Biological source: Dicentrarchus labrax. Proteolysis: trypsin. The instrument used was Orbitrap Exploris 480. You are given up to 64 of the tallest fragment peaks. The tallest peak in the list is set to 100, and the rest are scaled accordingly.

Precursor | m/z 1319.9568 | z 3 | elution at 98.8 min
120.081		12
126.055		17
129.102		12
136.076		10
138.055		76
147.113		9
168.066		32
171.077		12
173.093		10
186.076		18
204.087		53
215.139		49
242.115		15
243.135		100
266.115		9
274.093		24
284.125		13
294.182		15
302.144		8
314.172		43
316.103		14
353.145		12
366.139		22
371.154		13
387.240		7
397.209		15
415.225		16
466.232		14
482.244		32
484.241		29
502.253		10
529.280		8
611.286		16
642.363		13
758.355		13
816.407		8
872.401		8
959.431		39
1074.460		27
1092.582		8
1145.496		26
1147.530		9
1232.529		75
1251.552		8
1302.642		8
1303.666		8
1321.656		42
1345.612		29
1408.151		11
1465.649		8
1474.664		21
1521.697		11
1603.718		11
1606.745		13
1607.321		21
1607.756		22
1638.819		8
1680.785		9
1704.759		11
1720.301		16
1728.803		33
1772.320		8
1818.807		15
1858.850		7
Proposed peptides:
#1 IEATSPFGLNIALEHTGMSGINTEEISADSNFEGMFK - very strong, 99%
PTMs: none; Formula: C172H265N43O60S2; Theoretical neutral mass: 3956.8448 Da; Measured neutral mass: 3956.849 Da; Order taken from the database: I1-E2, P6-F7, G8-L9, N10-I11, A12-E14, H15-I21, G34-M35
Identified fragments:
120.081		12 immonium F
126.055		17 none
129.102		12 y1-H2O
136.076		10 none
138.055		76 none
147.113		9 y1
168.066		32 none
171.077		12 none
173.093		10 internal AT
186.076		18 none
204.087		53 none
215.139		49 a2
242.115		15 none
243.135		100 b2
266.115		9 none
274.093		24 none
284.125		13 none
294.182		15 y2
302.144		8 none
314.172		43 b3
316.103		14 none
353.145		12 none
366.139		22 none
371.154		13 none
387.240		7 none
397.209		15 b4-H2O
415.225		16 b4
466.232		14 none
482.244		32 y4
484.241		29 b5-H2O
502.253		10 b5
529.280		8 internal PFGLN
611.286		16 y5
642.363		13 internal PFGLNI
758.355		13 y6
816.407		8 none
872.401		8 y7
959.431		39 y8
1074.460		27 y9
1092.582		8 none
1145.496		26 y10
1147.530		9 none
1232.529		75 y11
1251.552		8 y23^2
1302.642		8 none
1303.666		8 none
1321.656		42 none
1345.612		29 y12
1408.151		11 y26^2
1465.649		8 none
1474.664		21 y13
1521.697		11 y28^2
1603.718		11 y14
1606.745		13 y30^2
1607.321		21 none
1607.756		22 none
1638.819		8 none
1680.785		9 none
1704.759		11 y15
1720.301		16 y32-NH3^2
1728.803		33 y32^2
1772.320		8 y33^2
1818.807		15 y16
1858.850		7 none